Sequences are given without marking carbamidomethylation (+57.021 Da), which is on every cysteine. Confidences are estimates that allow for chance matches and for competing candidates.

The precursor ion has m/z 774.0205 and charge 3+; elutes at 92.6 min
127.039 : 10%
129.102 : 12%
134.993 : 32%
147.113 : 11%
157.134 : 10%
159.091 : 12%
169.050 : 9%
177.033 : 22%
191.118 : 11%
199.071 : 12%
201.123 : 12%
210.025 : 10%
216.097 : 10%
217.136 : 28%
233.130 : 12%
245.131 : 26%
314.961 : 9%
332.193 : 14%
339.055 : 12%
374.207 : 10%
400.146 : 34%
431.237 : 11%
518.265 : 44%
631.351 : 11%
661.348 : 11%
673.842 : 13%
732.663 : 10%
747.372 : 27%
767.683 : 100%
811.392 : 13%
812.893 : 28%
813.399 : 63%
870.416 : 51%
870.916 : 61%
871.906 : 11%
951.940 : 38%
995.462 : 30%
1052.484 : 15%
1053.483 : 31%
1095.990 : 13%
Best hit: QSNSYDMFMRGEEILSGAQR as its M+1 isotope, probable
Elemental formula: C96H151N29O34S2
Calculated monoisotopic mass: 2318.0420 Da
Share of listed intensity explained: 65%
Species: Homo sapiens
Neutral mass: 2319.040 Da (M+1 peak)
Labelled peaks:
767.683	prec-H2O+++
813.399	y14++ 13C
870.916	y15++ 13C
870.416	y15++
518.265	y5+
951.940	y16++
400.146	b4-NH3+
995.462	y17++
812.893	y14++
747.372	y13++
1052.484	y18++
673.842	y12++
1095.990	y19++
201.123	int. LS
199.071	b2-NH3+
631.351	y6+
431.237	y4+
374.207	y3+
216.097	b2+

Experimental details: Sample origin: Homo sapiens. Recorded for this sample: strain: HEK293; material: cells; method: affinity purification LC-MS/MS, Q Exactive; treatment: Nematostella GW182 full-length bait. Digestion protease: trypsin. The fragments were produced by HCD.